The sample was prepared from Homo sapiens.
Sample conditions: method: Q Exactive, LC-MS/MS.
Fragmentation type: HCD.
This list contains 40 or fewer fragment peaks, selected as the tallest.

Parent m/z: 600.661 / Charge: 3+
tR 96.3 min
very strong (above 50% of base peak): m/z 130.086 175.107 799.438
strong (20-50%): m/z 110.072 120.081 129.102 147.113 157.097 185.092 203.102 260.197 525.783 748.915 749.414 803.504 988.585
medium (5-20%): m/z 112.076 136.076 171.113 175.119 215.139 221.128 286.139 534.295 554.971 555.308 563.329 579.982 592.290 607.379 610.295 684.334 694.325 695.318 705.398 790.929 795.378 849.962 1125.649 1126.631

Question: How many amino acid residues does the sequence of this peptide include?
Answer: 17 amino acid residues.

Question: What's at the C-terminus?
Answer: Lysine, symbol K.

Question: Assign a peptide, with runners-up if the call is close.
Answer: TTTSGNLHGQPVSFLLK (secure, 99%)

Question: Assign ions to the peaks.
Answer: [(130.086, "y1-NH3+"), (175.107, "a2+"), (799.438, "y15++"), (203.102, "b2+"), (120.081, "F immonium"), (803.504, "y7+"), (147.113, "y1+"), (110.072, "H immonium"), (749.414, "y14++ iso1"), (748.915, "y14++"), (988.585, "y9+"), (185.092, "b2-H2O+"), (129.102, "y1-H2O+"), (260.197, "y2+"), (563.329, "y10++"), (607.379, "y5+"), (1125.649, "y10+"), (705.398, "y13++"), (286.139, "b3-H2O+"), (790.929, "y15-NH3++"), (849.962, "y16++")]